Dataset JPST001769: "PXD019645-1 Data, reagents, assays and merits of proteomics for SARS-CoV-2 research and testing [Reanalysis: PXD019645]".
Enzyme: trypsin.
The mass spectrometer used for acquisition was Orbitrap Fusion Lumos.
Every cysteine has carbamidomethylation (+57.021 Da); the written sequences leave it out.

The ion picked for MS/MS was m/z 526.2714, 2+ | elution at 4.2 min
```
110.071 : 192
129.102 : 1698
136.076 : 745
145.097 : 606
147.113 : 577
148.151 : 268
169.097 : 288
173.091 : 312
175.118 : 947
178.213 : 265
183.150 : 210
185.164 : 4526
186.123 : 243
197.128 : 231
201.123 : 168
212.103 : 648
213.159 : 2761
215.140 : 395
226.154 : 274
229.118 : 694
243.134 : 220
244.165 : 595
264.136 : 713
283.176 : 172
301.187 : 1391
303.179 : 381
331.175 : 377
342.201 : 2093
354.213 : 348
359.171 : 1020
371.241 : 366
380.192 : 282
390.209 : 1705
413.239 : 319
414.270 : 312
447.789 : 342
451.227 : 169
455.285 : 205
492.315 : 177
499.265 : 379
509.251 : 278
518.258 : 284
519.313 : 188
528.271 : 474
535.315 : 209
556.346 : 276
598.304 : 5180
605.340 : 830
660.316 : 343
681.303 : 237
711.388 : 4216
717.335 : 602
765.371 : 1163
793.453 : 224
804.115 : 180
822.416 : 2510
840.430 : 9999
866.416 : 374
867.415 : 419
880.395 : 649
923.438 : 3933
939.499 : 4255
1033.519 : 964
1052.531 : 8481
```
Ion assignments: b2-NH3 (169.097); y1 (175.118); b2 (186.123); y3-NH3 (354.213); y3 (371.241); y5 (605.340); b6 (681.303); y6 (765.371); y7 (866.416); y8 (923.438)
Peptide: KGTCSFPVR, 90%
Modifications: only the fixed ones
Molecular formula: C45H74N14O13S
Error: +0.2 ppm
Share of listed intensity explained: 12%
Precursor neutral mass: 1050.528 Da